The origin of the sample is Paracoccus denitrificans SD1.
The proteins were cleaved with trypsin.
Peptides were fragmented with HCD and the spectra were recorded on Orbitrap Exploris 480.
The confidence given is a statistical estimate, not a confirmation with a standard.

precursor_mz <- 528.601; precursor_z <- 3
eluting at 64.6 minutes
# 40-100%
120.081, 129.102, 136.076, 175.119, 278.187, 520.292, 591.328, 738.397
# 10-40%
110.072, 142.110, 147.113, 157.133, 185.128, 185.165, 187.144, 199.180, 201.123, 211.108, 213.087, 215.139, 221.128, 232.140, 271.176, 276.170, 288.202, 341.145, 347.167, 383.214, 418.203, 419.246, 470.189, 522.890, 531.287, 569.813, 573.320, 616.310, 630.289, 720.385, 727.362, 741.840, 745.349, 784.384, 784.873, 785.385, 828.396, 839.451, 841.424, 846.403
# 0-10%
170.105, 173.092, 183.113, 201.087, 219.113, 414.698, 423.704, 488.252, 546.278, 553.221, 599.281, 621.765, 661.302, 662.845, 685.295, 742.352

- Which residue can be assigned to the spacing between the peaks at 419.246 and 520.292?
  The two peaks differ by 101.046; this matches threonine (T), residue mass 101.048.

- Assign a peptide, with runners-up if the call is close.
  KFPDQETFATMIR (confidence 99%)

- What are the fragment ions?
  120.081 → Imm-F
173.092 → int AT
175.119 → y1+
213.087 → int PD
219.113 → int FA
271.176 → y2-NH3+
276.170 → b2+
288.202 → y2+
341.145 → int PDQ
414.698 → b7-H2O++
419.246 → y3+
423.704 → b7++
470.189 → int PDQE
488.252 → b4+
520.292 → y4+
573.320 → y5-H2O+
591.328 → y5+
599.281 → b5-NH3+
616.310 → b5+
720.385 → y6-H2O+
738.397 → y6+
745.349 → b6+
828.396 → b7-H2O+
839.451 → y7+
846.403 → b7+

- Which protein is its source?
  Ubiquinone/menaquinone biosynthesis C-methyltransferase UbiE (ubiE, A1BAN1), residues 213 to 225.

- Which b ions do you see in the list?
  b2, b4, b5, b6 and b7.

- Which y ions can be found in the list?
  y1, y2, y3, y4, y5, y6 and y7.

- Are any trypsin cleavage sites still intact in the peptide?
  Yes, 1: after K1.